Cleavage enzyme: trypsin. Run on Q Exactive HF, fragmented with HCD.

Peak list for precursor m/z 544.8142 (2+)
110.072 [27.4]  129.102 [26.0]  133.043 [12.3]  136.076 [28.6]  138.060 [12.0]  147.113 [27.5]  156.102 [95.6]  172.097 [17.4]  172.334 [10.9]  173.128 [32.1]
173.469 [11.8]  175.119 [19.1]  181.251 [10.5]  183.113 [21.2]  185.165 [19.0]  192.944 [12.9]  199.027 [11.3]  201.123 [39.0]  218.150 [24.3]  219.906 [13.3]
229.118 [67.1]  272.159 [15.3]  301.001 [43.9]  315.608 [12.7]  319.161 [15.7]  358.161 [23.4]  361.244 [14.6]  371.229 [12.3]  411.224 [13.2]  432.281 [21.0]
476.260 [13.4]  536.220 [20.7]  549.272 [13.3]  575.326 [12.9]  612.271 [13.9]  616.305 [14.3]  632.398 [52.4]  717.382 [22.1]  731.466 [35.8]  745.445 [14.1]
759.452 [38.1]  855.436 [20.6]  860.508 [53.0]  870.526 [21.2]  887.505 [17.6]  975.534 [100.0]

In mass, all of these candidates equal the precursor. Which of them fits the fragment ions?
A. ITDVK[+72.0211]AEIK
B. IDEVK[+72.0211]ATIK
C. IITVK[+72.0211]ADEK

B: IDEVK[+72.0211]ATIK. b and y ion matches: 3 for A, 9 for B and 2 for C.

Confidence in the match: 90%
Fragment assignments: 147.113 (y1), 361.244 (y3), 432.281 (y4), 632.398 (y5), 731.466 (y6), 860.508 (y7), 975.534 (y8), 229.118 (b2), 358.161 (b3), 129.102 (y1-H2O), 201.123 (a2), 371.229 (int VK[+72.0211]A)